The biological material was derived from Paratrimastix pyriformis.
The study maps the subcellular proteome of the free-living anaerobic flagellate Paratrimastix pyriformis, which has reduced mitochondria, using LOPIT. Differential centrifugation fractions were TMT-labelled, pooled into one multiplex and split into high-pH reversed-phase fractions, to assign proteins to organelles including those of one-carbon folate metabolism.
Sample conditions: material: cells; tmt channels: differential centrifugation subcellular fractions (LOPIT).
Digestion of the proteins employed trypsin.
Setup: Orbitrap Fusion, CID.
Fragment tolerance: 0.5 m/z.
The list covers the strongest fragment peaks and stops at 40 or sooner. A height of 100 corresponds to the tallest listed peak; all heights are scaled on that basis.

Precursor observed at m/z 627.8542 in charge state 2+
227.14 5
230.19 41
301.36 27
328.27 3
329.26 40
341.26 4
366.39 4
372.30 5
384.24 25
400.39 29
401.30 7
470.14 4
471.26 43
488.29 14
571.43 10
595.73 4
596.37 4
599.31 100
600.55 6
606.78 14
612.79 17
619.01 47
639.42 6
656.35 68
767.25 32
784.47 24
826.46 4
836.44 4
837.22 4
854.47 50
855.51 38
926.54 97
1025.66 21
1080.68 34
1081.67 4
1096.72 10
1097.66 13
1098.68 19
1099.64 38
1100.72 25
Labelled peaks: 488.29 = y4, 656.35 = y6 +PA, 784.47 = y7 +Q, 855.51 = y8 +A, 926.54 = y9 +A, 329.26 = b1 +(+229.16)-V, 400.39 = b2 +A, 471.26 = b3 +A, 599.31 = b4 +Q, 854.47 = b7 +PAS, 1080.68 = b9 +PE, 470.14 = y4-H2O, 639.42 = y6-NH3, 836.44 = b7-H2O, 301.36 = a1, 372.30 = a2, 571.43 = a4, 826.46 = a7, 619.01 = precursor-H2O²⁺, 1081.67 = b9 M+1
Best candidate: (+229.16)-VAAQPASPER
Confidence in the match: 99%
Mass error: +0.6 ppm
Explained intensity: 69%
Backbone bonds with an ion: 7 of 9
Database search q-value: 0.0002
Protein match: valine--tRNA ligase (PAPYR_5117, A0ABQ8UM49)
Position in protein: 805-814
Species: Paratrimastix pyriformis
Precursor neutral mass: 1253.694 Da